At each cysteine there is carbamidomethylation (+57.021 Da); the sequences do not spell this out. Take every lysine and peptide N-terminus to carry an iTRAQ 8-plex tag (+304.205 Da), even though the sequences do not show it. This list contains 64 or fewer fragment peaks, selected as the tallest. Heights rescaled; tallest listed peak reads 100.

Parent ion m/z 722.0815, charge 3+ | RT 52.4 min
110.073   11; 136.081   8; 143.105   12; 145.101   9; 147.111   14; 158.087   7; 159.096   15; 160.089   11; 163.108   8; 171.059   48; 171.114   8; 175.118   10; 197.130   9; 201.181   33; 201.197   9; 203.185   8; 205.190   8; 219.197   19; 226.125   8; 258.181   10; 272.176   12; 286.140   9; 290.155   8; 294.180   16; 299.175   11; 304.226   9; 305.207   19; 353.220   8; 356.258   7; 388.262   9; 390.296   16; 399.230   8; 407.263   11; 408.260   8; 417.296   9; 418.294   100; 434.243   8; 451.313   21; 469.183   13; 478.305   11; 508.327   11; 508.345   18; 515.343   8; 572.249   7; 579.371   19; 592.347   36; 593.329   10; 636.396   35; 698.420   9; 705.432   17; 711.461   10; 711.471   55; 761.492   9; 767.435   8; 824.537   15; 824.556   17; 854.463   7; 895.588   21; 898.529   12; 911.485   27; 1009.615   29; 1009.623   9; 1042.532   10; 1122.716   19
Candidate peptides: {"LPPVLANLMGSMGAGK": "near certain, 99%"}
Mods: only the fixed ones
Formula: C82[13C]14H166N24[15N]2O25S2
Calculated mass: 2163.2369 Da
Share of listed intensity explained: 46%
Bonds covered: 14 of 15
Source protein: Serine/threonine-protein phosphatase 1 regulatory subunit 10 (Ppp1r10, Q80W00)
Protein positions: 554-569
Species: Mus musculus
Neutral mass: 2163.223 Da
Stretches of unproven order: P3-V4
Peak labels: 418.29 b1, 711.47 b4, 592.35 int. PPVLAN, 636.40 y4, 911.49 y7, 451.31 y1, 895.59 b6, 1122.72 b8, 579.37 y3, 508.35 y2, 824.56 b5, 294.18 int. PPV, 390.30 a1, 407.26 int. PPVL, 1042.53 y8, 1009.62 b7, 515.34 b2, 767.44 y5, 854.46 y6

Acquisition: Taxonomy: Mus musculus. Sample details: material: cultured fibroblast cells; time: 24 h treatment; medium: DMEM with 10% fetal bovine serum; mixed in run: normal NIH-3T3 and Ras-transformed NIH-3T3 cells treated with vehicle (DMSO), geldanamycin, PU-H71 or pochoxime A. Proteolysis: trypsin. The experiment used TripleTOF 5600 as its mass spectrometer.